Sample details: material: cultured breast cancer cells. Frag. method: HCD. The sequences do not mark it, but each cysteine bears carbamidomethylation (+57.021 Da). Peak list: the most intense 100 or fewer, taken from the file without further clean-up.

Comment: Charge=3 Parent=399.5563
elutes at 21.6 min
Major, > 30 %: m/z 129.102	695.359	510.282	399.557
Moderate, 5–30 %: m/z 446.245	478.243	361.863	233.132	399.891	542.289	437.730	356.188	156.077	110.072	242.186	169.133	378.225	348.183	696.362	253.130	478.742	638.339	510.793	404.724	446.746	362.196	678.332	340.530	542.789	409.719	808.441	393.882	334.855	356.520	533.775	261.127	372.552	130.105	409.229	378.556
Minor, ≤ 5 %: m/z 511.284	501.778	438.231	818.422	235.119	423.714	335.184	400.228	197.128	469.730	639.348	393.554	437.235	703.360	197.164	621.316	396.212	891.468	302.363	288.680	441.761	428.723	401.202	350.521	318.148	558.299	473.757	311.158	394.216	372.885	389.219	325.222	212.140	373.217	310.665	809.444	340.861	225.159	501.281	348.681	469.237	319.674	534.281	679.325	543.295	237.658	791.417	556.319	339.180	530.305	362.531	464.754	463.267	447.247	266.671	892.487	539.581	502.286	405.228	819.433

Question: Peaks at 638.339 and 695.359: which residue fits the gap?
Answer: The interval measures 57.020 and matches glycine (G), residue mass 57.021.

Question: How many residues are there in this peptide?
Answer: 10 residues in total.

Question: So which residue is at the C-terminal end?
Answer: Histidine [H].

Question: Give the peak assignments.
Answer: y1+ +H (156.077) | y2+ +P (253.130) | y3+ +R (409.229) | y4+ +T (510.282) | y5+ +Q (638.339) | y5++ (319.674) | y6+ +G (695.359) | y6++ (348.183) | y7+ +L (808.441) | y7++ (404.724) | y8++ +M[+15.9949] (478.243) | y9++ +K (542.289) | y9+++ (361.863) | b2+ +LK (242.186) | b3+ +M[+15.9949] (389.219) | y2-H2O+ (235.119) | y5-NH3+ (621.316) | y5-H2O++ (310.665) | y5-NH3++ (311.158) | y6-NH3+ (678.332) | y6-H2O++ (339.180) | y7-NH3+ (791.417) | y7-NH3++ (396.212) | y8-CH4SO++ (446.245) | y8-H2O++ (469.237) | y8-NH3++ (469.730) | y9-NH3++ (533.775) | b2-NH3+ (225.159) | b3-CH4SO+ (325.222) | precursor-CH4SO+++ (378.225) | precursor-H2O+++ (393.554) | precursor-NH3+++ (393.882) | precursor+++ (399.557) | int(M[+15.9949]L-CO) (233.132) | int(M[+15.9949]L) (261.127) | int(M[+15.9949]LG) (318.148) | H immonium (110.072) | y6++ iso1 (348.681) | y9+++ iso1 (362.196) | y9+++ iso2 (362.531) | precursor-CH4SO+++ iso1 (378.556) | precursor-NH3+++ iso1 (394.216) | precursor+++ iso1 (399.891) | precursor+++ iso2 (400.228) | y7++ iso1 (405.228) | y8-CH4SO++ iso1 (446.746) | y8-CH4SO++ iso2 (447.247) | y8++ iso1 (478.742) | y4+ iso1 (511.284) | y9-NH3++ iso1 (534.281) | y9++ iso1 (542.789) | y9++ iso2 (543.295) | y5+ iso1 (639.348) | y6+ iso1 (696.362) | y7+ iso1 (809.444)

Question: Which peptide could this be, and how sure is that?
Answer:
1. LKM[+15.9949]LGQTRPH - very strong